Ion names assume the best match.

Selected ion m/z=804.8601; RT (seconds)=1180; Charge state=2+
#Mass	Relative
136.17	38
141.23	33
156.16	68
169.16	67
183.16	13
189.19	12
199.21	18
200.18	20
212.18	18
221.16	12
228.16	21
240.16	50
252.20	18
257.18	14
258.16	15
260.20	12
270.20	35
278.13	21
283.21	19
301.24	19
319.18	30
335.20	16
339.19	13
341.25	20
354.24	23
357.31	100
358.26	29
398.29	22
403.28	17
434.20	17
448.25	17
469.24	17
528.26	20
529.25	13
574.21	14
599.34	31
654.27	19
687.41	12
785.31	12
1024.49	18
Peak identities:
y1 +H: 156.16
y2 +Y: 319.18
y3 +D: 434.20
y5 +GY: 654.27
y6 +M: 785.31
b2 +AP: 169.16
b3 +T: 270.20
b4 +A: 341.25
b5 +Q: 469.24
y2-H2O: 301.24
y7-H2O++: 448.25
b3-H2O: 252.20
a2: 141.23
Imm-Y: 136.17
Top candidate: APTAQVQQMGYDYH
Probability correct: 0.99
Close rivals: none
Chemical formula: C70H101N19O23S; Theoretical neutral mass: 1607.7038 Da; Explained intensity: 42%; Backbone bonds with an ion: 9 of 13; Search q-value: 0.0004; Protein match: Protein ERGIC-53 (550798, A0A7M7LRS3); Residues: 420-433; Taxon: Apis mellifera; Measured neutral mass: 1607.706 Da; Cleavage: one end was not made by the enzyme; Stretches of unproven order: A1-P2, V6-Q8, G10-Y11

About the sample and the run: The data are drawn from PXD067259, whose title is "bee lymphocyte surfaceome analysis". Biological source: Apis mellifera. Recorded for this sample: material: hemocytes; extract: cell-surface tryptic shaving peptides. Digestion was done with trypsin. Fragmentation by HCD; spectra measured on Orbitrap Exploris 240. MS2 resolution: low (0.5 m/z tolerance).